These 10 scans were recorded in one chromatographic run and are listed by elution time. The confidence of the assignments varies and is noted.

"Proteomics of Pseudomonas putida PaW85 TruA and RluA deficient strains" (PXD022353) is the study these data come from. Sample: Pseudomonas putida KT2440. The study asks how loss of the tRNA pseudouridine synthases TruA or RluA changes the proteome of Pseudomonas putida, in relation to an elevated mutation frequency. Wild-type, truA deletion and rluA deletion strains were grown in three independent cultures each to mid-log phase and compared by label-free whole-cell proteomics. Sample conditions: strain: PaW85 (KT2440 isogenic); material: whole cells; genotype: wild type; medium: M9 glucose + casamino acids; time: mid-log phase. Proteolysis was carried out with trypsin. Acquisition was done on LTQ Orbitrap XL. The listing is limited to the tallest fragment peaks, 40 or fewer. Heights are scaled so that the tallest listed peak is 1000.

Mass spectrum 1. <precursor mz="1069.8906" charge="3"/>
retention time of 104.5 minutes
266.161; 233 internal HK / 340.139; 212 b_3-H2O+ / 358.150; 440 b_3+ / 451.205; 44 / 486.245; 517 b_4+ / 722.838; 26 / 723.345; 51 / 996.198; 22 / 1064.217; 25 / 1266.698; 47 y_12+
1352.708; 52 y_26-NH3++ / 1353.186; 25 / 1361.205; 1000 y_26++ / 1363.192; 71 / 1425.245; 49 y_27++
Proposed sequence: GYHKPIMLAGGMGNIREDHVQKGEITVGAK via the M+1 peak
Est. probability: 60%
Not ruled out: none of these (prob. 40%)

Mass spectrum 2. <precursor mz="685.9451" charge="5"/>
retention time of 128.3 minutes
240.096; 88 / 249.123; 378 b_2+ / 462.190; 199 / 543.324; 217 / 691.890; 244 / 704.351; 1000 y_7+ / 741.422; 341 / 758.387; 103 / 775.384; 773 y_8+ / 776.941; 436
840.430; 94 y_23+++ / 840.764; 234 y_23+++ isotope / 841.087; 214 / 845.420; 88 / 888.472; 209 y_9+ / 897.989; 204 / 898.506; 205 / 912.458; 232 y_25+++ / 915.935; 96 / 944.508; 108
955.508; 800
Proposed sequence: TFEQAIDTPHGEEVRGYHKPIMLAGGMGNIR via the M+1 peak
Est. probability: 30%
Not ruled out: TFEQAINTPHGEEVRGYHKPIMLAGGMGNIR via the M+2 peak (prob. 15%); TFEQAIN[Deamidated]TPHGEEVRGYHKPIMLAGGMGNIR via the M+1 peak (prob. 10%); none of these (prob. 45%)

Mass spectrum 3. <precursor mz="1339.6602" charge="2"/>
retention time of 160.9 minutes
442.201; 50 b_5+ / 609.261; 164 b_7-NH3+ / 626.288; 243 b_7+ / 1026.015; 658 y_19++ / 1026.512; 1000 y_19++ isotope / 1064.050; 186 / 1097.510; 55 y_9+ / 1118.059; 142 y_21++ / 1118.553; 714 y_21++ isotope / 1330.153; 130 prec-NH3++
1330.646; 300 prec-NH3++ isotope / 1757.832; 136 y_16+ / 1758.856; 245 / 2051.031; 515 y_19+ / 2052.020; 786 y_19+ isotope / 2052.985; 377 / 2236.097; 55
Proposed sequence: AGQANPSPPVGPALGQHGVNIMEFC[Carbamidomethyl]K via the M+2 peak
Est. probability: 60%
Not ruled out: none of these (prob. 40%)

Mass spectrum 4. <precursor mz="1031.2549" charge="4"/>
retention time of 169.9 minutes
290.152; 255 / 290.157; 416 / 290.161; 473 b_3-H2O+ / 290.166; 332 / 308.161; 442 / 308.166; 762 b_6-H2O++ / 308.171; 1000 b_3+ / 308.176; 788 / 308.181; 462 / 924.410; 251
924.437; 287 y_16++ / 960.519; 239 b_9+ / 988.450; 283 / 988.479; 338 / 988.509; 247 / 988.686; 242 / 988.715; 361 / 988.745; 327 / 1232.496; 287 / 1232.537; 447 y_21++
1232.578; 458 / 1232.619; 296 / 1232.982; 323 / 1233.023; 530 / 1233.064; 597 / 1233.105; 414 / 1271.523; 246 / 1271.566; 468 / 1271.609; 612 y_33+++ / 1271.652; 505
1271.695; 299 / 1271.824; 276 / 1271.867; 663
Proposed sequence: GIHPDLIDVPKDEVKPEQFDERHADDDEPFSALAFK via the M+2 peak
Est. probability: 60%
Not ruled out: none of these (prob. 40%)

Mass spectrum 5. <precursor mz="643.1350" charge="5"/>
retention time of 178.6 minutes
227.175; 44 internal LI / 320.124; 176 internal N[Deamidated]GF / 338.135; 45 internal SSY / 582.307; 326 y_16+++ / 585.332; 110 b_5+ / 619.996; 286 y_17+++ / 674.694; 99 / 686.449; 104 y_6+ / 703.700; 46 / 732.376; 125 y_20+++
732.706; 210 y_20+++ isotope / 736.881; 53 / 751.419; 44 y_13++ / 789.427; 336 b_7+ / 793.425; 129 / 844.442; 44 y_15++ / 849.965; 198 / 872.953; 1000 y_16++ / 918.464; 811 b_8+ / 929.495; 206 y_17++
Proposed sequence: VRLTN[Deamidated]GFEVSSYIGGEGHNLQEHSVVLIR
Est. probability: 85%
Not ruled out: none of these (prob. 15%)
Modifications: deamidation on N5; Bonds covered: 9 of 28; Organism: Pseudomonas putida

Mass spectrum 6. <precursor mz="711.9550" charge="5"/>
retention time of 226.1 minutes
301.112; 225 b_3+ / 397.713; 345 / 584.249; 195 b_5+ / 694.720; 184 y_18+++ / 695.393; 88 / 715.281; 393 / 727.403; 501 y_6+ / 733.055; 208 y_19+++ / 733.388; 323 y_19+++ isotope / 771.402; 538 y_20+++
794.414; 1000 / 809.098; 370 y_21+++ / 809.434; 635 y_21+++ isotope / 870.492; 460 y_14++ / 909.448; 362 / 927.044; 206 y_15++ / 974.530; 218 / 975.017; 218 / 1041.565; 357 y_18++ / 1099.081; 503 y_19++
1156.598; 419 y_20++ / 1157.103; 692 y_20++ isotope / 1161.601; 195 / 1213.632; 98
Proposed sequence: DGQPWDANMILDDGGDLTELLHKKYPQVLDR via the M+3 peak
Est. probability: 85%
Not ruled out: DGQPWDAN[Deamidated]MILDDGGDLTELLHKKYPQVLDR via the M+2 peak (prob. 5%)
Deamidation and a 13C precursor both add about 1 Da.
Modifications: none; Bonds covered: 9 of 30; Organism: Pseudomonas putida

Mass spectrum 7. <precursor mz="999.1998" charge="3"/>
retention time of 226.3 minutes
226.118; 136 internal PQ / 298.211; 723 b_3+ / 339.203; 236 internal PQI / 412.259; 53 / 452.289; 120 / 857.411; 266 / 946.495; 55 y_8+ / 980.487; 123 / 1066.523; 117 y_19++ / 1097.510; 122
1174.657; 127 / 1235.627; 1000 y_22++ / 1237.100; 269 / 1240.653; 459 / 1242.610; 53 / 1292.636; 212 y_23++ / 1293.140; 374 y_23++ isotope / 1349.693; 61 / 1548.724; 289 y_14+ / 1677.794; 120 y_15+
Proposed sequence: ALLLNPQILLLDEPTSAMDNTGEERLK via the M+1 peak
Est. probability: 40%
Not ruled out: ALLLNPQLLLLDEPTSAMDNTGEERLK via the M+1 peak (prob. 40%); ALLLNPQILLLDEPTAAM[Oxidation]DNTGEERLK via the M+1 peak (prob. 5%); none of these (prob. 15%)

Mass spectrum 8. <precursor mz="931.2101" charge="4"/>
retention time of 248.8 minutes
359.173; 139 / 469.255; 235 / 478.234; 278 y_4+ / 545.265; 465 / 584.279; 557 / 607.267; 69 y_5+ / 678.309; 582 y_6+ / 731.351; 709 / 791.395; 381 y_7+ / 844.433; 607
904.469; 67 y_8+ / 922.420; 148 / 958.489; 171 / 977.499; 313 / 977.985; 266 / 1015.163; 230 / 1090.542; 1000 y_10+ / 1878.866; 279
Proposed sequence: NLSKPC[Carbamidomethyl]SDSKAIAQVGTISANSDSSIGEIIAEAMEK
Est. probability: 60%
Not ruled out: none of these (prob. 40%)

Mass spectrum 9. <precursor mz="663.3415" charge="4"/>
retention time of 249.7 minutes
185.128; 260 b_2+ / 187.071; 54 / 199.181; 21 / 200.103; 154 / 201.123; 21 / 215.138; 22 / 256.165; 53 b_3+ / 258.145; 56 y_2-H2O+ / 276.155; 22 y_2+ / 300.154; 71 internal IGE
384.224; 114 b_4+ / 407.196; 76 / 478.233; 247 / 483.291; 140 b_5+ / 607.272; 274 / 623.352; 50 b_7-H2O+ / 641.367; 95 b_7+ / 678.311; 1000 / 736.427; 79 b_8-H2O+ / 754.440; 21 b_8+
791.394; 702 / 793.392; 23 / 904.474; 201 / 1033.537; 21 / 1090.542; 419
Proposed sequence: AIAQVGTISANSDNSIGEIIAEAM[Oxidation]EK via the M+2 peak
Est. probability: 80%
Not ruled out: AIAQVGTISANSDN[Deamidated]SIGEIIAEAM[Oxidation]EK via the M+1 peak (prob. 5%); AIAQVGTISAN[Deamidated]SDNSIGEIIAEAM[Oxidation]EK via the M+1 peak (prob. 5%)
Deamidation and a 13C precursor both add about 1 Da.
Organism: Pseudomonas putida

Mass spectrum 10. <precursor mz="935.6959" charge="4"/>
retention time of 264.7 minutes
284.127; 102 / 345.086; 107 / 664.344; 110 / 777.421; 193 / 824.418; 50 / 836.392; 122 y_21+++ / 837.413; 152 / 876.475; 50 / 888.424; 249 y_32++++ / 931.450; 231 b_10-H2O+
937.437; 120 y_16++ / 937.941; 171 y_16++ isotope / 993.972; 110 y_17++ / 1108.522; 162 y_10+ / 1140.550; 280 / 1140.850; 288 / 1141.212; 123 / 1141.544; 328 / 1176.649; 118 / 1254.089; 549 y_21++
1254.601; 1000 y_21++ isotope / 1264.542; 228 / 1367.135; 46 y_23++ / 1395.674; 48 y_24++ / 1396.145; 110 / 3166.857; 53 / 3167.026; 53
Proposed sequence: STGIGDTVFAGPEPEFFIFDEVKFHSDISGSMFK via the M+1 peak
Est. probability: 60%
Not ruled out: none of these (prob. 40%)